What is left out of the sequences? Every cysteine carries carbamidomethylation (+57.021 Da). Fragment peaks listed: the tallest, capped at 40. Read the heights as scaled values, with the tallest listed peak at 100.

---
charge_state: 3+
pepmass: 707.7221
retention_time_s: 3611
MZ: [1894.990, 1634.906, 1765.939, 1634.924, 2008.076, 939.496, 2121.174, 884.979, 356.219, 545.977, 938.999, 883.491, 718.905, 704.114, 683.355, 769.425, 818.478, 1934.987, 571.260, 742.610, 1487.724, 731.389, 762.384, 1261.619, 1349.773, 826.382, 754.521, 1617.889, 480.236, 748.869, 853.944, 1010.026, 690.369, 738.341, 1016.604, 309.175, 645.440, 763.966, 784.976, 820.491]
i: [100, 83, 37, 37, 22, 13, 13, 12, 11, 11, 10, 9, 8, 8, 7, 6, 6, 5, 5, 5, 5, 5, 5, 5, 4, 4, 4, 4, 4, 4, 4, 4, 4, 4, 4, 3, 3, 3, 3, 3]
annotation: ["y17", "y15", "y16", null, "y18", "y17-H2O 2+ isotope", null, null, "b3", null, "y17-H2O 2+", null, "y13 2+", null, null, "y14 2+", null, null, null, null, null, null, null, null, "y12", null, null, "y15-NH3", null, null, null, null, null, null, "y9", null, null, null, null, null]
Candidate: IIEMPTSGYIEKDLSAILK
Conf.: probable, 90%
Elemental formula: C96H161N21O30S | Calculated monoisotopic mass: 2120.1439 Da | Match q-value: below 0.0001 | Observed mass: 2120.144 Da

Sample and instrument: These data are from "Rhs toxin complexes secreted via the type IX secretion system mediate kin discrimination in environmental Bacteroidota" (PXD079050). The sample was prepared from Chryseobacterium nematophagum. Experimental condition: material: culture supernatant (secreted proteins); time: overnight culture; extract: TCA precipitation. The peptides result from digestion with trypsin. Data acquired on timsTOF HT.